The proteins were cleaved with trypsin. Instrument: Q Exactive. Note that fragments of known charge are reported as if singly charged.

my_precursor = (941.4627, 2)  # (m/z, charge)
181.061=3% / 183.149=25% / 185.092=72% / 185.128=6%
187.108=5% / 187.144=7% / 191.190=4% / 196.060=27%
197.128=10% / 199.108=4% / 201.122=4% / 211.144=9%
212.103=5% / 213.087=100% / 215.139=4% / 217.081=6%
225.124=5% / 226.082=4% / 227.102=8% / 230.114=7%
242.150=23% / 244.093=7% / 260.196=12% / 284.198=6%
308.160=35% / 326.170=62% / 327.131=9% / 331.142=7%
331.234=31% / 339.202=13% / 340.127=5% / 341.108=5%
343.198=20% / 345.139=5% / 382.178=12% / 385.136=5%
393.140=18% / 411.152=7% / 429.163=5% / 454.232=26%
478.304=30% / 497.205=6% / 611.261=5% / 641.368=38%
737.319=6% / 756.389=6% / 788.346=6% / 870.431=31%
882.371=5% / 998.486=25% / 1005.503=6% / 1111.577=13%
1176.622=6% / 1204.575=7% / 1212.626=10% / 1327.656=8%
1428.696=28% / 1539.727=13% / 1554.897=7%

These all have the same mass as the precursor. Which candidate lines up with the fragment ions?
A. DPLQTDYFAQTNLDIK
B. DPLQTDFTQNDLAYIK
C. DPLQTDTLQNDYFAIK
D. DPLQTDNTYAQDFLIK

It is C, DPLQTDTLQNDYFAIK. The b and y ion matches total 7 for A, 7 for B, 14 for C and 7 for D.

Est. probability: 99%
Assignments:
- 260.20: y2 +IK
- 331.23: y3 +A
- 478.30: y4 +F
- 641.37: y5 +Y
- 756.39: y6 +D
- 870.43: y7 +N
- 998.49: y8 +Q
- 1111.58: y9 +L
- 1212.63: y10 +T
- 1327.66: y11 +D
- 1428.70: y12 +T
- 213.09: b2 +DP
- 326.17: b3 +L
- 454.23: b4 +Q
- 1539.73: y13-NH3
- 308.16: b3-H2O
- 185.09: a2
- 183.15: PL-CO internal
- 185.13: AI internal
- 187.14: TL-CO internal
- 197.13: TL-H2O internal
- 211.14: PL internal
- 212.10: QT-H2O internal
- 215.14: TL internal
- 217.08: TD internal
- 230.11: QT internal
- 242.15: LQ internal
- 327.13: QTD-H2O internal
- 339.20: PLQ internal
- 343.20: LQT internal
- 345.14: QTD internal
- 382.18: YFA internal
- 393.14: NDY internal
- 497.21: DYFA internal